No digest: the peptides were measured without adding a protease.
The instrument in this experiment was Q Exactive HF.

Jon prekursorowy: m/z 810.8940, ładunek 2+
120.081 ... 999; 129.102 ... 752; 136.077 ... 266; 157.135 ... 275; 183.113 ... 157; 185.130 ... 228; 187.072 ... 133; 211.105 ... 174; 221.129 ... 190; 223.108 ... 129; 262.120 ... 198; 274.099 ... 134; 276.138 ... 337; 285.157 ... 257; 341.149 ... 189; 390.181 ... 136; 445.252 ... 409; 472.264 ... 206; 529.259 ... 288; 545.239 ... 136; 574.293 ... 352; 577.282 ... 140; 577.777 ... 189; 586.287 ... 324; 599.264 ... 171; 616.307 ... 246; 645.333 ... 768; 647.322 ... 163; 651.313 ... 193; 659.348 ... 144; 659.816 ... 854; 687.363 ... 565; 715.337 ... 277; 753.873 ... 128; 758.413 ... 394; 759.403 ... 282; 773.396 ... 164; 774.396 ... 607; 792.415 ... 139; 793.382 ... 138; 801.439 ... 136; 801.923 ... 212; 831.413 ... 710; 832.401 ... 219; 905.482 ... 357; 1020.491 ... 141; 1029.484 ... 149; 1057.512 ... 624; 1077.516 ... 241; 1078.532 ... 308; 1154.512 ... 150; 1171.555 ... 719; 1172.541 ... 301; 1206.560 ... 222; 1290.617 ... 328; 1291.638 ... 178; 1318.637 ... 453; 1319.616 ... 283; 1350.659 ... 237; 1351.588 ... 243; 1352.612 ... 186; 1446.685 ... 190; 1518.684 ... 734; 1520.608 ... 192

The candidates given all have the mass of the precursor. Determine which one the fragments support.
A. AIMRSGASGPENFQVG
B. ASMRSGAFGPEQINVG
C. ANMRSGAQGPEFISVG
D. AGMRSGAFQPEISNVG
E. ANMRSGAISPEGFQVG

Result: A, AIMRSGASGPENFQVG. Match counts for b and y ions: 13 for A, 3 for B, 3 for C, 3 for D and 6 for E.

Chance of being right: 99%
What each peak is:
mz,ion
120.08,imm. F
157.14,a2
185.13,b2
262.12,int NF
276.14,int FQ
285.16,y3-H2O
341.15,int PEN
390.18,int NFQ
472.26,b4
529.26,b11^2
577.28,b12-H2O^2
577.78,b12-NH3^2
586.29,b12^2
651.31,b13-NH3^2
659.82,b13^2
687.36,b7
715.34,b14-NH3^2
773.40,b15^2
774.40,b8
831.41,b9
1057.51,b11
1154.51,b12-NH3
1171.56,b12
1172.54,b12 13C
1290.62,a13
1291.64,a13 13C
1318.64,b13
1446.69,b14